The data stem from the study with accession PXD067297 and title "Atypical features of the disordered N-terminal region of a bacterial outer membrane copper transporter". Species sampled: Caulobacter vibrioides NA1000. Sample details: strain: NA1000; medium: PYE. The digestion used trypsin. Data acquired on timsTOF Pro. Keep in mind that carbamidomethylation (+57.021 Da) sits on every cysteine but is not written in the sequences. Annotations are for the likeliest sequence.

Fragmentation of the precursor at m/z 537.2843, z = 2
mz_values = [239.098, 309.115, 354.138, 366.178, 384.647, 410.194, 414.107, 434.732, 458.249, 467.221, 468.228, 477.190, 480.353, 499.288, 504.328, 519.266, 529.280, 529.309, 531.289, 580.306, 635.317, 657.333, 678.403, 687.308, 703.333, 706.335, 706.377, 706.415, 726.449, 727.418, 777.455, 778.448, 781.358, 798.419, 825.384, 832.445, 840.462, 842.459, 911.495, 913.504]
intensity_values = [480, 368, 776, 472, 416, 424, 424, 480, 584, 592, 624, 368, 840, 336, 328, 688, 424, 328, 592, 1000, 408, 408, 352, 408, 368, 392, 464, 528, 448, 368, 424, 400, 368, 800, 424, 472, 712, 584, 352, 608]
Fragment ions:
ion	m/z
b3	354.138
b4	467.221
b5	580.306
b7	840.462
b8	911.495
Interpretation: TDHILFIASG 0.98
PTMs: none
Elemental formula: C49H76N12O15
Precursor mass error: -1.2 ppm
Explained intensity: 17%
Cleavages seen: 5 of 9
Taxon: Caulobacter vibrioides
Neutral mass: 1072.554 Da
Stretches of unproven order: T1-H3, F6-I7, S9-G10